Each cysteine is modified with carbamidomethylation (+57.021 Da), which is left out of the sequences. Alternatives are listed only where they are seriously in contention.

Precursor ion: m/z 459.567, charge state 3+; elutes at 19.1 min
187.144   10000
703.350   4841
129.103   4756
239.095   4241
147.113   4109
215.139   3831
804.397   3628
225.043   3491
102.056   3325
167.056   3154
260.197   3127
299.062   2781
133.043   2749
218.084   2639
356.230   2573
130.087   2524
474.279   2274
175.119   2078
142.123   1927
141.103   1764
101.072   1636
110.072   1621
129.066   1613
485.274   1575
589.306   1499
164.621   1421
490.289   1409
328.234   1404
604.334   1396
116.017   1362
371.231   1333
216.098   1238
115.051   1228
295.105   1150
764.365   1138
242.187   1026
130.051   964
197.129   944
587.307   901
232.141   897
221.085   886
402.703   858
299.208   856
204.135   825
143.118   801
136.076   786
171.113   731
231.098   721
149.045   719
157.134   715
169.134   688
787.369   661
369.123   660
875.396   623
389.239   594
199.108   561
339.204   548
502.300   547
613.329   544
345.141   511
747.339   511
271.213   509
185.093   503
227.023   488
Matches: {"K(+114.04)LEQCNTELK": "99%"}
Elemental formula: C56H97N17O21S | Monoisotopic mass: 1375.6766 Da | Protein: Structural maintenance of chromosomes protein 3 (SMC3, Q9UQE7) | Protein positions: 968-977 | Precursor neutral mass: 1375.679 Da
Matched peaks:
101.072 → Imm-Q
102.056 → Imm-E
129.103 → y_1-H2O+
130.087 → y_1-NH3+
133.043 → Imm-C(cam)
147.113 → y_1+
242.187 → y_2-H2O+
260.197 → y_2+
328.234 → a_2+
339.204 → b_2-NH3+
345.141 → internal-NTE
356.230 → b_2+
371.231 → y_3-H2O+
389.239 → y_3+
485.274 → b_3+
490.289 → y_4+
587.307 → y_5-NH3+
604.334 → y_5+
613.329 → b_4+
747.339 → y_6-NH3+
764.365 → y_6+
875.396 → y_7-NH3+

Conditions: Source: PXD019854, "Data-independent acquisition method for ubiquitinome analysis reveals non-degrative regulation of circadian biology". Sample: Homo sapiens. Proteolysis was carried out with trypsin. The measurements used Q Exactive as the mass spectrometer and HCD for fragmentation.